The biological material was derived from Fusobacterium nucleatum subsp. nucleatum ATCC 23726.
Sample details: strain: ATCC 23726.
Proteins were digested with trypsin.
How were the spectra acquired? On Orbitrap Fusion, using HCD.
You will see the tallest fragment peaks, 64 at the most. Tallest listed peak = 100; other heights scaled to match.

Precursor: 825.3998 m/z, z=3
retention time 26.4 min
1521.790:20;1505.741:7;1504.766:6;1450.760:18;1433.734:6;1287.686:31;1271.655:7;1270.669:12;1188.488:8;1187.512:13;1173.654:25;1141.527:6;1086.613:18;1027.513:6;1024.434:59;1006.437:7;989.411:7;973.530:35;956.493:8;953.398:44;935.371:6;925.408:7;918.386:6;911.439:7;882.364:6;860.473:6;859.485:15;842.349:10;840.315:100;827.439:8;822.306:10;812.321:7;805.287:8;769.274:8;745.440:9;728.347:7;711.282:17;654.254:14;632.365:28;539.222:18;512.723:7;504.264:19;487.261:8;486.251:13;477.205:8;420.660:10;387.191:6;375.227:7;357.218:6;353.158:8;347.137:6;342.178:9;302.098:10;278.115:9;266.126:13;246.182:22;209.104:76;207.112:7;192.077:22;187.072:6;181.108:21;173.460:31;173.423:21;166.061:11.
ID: AHGSGEN[Deamidated]GEIAYNSLNNIKEEVK
Est. probability: 0.98
PTMs: deamidation on N7; Elemental formula: C104H164N30O40; Share of listed intensity explained: 80%; Bonds covered: 19 of 22; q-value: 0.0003; Source protein: DegT/DnrJ/EryC1/StrS aminotransferase family protein (degT, D5RFH1); Location: 220-242; Neutral mass: 2473.178 Da
Labelled peaks: 246.182 -> y2 +VK | 375.227 -> y3 +E | 504.264 -> y4 +E | 632.365 -> y5 +K | 745.440 -> y6 +I | 859.485 -> y7 +N | 973.530 -> y8 +N | 487.261 -> y8^2+ | 1086.613 -> y9 +L | 1173.654 -> y10 +S | 1287.686 -> y11 +N | 1450.760 -> y12 +Y | 1521.790 -> y13 +A | 209.104 -> b2 +AH | 266.126 -> b3 +G | 353.158 -> b4 +S | 539.222 -> b6 +GE | 654.254 -> b7 +N[Deamidated] | 711.282 -> b8 +G | 840.315 -> b9 +E | 420.660 -> b9^2+ | 953.398 -> b10 +I | 477.205 -> b10^2+ | 1024.434 -> b11 +A | 512.723 -> b11^2+ | 1187.512 -> b12 +Y | 357.218 -> y3-18 | 486.251 -> y4-18 | 956.493 -> y8-17 | 1270.669 -> y11-17 | 1433.734 -> y12-17 | 1504.766 -> y13-17 | 347.137 -> b8-18^2+ | 822.306 -> b9-18 | 935.371 -> b10-18 | 1006.437 -> b11-18 | 181.108 -> a2 | 812.321 -> a9 | 925.408 -> a10 | 187.072 -> int. GE | 278.115 -> int. YN | 302.098 -> int. GEN[Deamidated] | 342.178 -> int. LNN | 387.191 -> int. KEE